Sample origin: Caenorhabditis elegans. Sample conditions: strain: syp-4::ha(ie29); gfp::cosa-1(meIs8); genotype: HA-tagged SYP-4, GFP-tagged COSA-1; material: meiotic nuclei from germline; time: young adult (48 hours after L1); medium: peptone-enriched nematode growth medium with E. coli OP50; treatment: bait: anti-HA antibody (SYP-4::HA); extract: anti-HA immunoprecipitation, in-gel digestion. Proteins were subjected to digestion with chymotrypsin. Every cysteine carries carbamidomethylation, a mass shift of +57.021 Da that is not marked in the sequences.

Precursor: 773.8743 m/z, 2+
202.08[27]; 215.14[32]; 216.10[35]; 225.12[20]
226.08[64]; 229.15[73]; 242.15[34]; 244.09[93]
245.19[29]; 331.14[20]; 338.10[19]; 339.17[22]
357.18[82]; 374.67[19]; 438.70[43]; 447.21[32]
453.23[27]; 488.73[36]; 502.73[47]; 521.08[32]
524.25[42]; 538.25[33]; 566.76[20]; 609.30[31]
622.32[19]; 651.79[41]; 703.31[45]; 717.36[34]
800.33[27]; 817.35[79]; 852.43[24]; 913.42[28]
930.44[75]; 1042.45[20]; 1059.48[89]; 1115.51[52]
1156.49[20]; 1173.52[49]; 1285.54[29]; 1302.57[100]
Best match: KMAENENLENEIL
How sure: firm, 99%
PTMs: none
Chemical formula: C64H107N17O25S
Calculated monoisotopic mass: 1545.7345 Da
Share of listed intensity explained: 45%
Cleavages seen: 6 of 12
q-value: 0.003
Protein match: Nucleolar protein 56 (nol-56, Q21276)
Location: 225-237
Species: Caenorhabditis elegans
Peptide ends: one end was not made by the enzyme
Order not fixed by the main ion series: K1-E6
Marked peaks:
245.19 y2
703.31 b6
817.35 b7
930.44 b8
1059.48 b9
1173.52 b10
1302.57 b11
651.79 b11++
800.33 b7-NH3
913.42 b8-NH3
1042.45 b9-NH3
1156.49 b10-NH3
1285.54 b11-NH3
339.17 int. ENL-H2O
357.18 int. ENL